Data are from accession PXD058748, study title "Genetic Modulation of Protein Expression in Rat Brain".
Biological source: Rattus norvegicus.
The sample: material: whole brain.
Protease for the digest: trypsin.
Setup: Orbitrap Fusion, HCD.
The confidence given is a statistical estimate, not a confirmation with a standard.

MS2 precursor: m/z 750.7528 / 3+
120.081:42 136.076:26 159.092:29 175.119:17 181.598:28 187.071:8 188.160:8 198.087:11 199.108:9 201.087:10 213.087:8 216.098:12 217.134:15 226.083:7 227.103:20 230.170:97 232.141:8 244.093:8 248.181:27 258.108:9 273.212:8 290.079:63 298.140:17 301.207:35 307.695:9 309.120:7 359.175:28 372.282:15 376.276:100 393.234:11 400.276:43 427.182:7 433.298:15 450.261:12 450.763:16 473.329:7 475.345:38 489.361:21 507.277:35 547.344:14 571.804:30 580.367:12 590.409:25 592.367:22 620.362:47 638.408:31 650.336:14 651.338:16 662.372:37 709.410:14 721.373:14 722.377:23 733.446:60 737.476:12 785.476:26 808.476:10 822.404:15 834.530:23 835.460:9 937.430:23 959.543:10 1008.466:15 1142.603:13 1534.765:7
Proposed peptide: (tmt)-YNILPEAEGEAPFTLK(tmt)
P(correct): 0.99
Modifications: a TMT 6/10/11-plex tag on the N-terminus and a TMT 6/10/11-plex tag on K16; Formula: C99[13C]8H166N20[15N]2O30; Share of listed intensity explained: 41%; Cleavages seen: 10 of 15; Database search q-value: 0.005; Measured neutral mass: 2249.237 Da
Fragment matches:
y_1 376.276
cleaved tag 230.170
b_4 733.446
b_3 620.362
immonium F 120.081
b_2 507.277
immonium Y 136.076
y_3 590.409
y_5 834.530
a_3 592.367
y_2 489.361
internal-PEA 298.140
b_8-NH3 1142.603
y_4 737.476
b_1 393.234
b_6 959.543
internal-AEG 258.108
internal-PEAE 427.182